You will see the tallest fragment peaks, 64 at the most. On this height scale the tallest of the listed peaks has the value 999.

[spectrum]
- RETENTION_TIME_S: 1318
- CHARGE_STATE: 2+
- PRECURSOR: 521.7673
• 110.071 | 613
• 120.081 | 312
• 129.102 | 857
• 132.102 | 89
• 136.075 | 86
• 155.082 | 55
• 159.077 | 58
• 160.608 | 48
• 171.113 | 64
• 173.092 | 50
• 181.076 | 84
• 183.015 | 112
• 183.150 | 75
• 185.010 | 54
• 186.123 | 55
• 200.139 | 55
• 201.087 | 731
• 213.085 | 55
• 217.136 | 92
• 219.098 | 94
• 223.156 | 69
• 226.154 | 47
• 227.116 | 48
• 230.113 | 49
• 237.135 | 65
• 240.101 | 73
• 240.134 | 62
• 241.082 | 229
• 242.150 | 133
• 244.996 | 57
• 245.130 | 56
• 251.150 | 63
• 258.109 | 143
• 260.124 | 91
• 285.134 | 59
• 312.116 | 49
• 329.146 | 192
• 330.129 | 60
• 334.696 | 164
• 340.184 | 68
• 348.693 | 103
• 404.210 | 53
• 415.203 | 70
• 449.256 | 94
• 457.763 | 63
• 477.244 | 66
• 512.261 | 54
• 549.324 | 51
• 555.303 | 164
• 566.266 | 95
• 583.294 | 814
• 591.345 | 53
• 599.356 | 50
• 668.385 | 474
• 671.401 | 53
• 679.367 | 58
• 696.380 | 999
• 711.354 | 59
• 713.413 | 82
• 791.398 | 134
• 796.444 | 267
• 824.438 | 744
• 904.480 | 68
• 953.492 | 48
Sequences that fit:
#1 SRNGPALQEA (prob. 99%)
PTMs: none | Backbone bonds with an ion: 6 of 9 | Observed mass: 1041.520 Da
Peak annotations: [(219.098, "y2"), (415.203, "b4"), (512.261, "b5"), (583.294, "b6"), (696.380, "b7"), (348.693, "b7 2+"), (824.438, "b8"), (477.244, "b9 2+"), (201.087, "y2-H2O"), (329.146, "y3-H2O"), (330.129, "y3-NH3"), (227.116, "b2-NH3"), (566.266, "b6-NH3"), (340.184, "b7-NH3 2+"), (404.210, "b8-NH3 2+"), (555.303, "a6"), (668.385, "a7"), (796.444, "a8"), (155.082, "int(GP)"), (230.113, "int(QE-CO)"), (242.150, "int(LQ)"), (258.109, "int(QE)")]

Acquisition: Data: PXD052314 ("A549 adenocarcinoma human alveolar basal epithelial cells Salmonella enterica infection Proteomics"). Species listed for the study: Escherichia coli and Homo sapiens. Sample details: strain: A549; material: cells. No enzymatic digestion preceded the measurement of these peptides. The spectra come from Orbitrap Exploris 480, and fragmentation was by HCD.